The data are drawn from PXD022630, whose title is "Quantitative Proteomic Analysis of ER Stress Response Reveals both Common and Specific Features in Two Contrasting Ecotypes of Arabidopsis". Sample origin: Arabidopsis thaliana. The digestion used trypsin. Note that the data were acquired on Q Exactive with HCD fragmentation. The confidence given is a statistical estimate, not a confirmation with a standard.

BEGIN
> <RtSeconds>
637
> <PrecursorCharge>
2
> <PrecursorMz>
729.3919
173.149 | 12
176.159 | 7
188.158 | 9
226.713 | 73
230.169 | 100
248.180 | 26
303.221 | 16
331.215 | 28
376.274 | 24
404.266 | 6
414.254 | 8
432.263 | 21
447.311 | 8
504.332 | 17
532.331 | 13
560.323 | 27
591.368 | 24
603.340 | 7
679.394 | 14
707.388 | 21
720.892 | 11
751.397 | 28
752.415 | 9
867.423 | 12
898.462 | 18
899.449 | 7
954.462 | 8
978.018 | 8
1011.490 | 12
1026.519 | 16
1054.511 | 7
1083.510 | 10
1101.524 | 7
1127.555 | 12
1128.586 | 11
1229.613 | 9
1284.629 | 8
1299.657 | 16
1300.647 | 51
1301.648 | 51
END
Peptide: [TMT6plex]-TTQFC[Carbamidomethyl]SGAK[TMT6plex] [99%]
Calculated monoisotopic mass: 1456.7750 Da; Matched intensity: 58%; Source protein: EP1-like glycoprotein 2 (AXX17_At1g73490, A0A178W4F8); Position in protein: 370-378; Species: Arabidopsis thaliana
Matched peaks: {"y1+": 376.274, "y2+": 447.311, "y3+": 504.332, "y4+": 591.368, "y5+": 751.397, "y6+": 898.462, "y7+": 1026.519, "y8+": 1127.555, "b1+": 331.215, "b2+": 432.263, "b3+": 560.323, "b4+": 707.388, "b5+": 867.423, "b6+": 954.462, "b7+": 1011.490, "b2-H2O+": 414.254, "a1+": 303.221, "a2+": 404.266, "a3+": 532.331, "a4+": 679.394, "precursor-NH3++": 720.892, "cleaved tag": 230.169}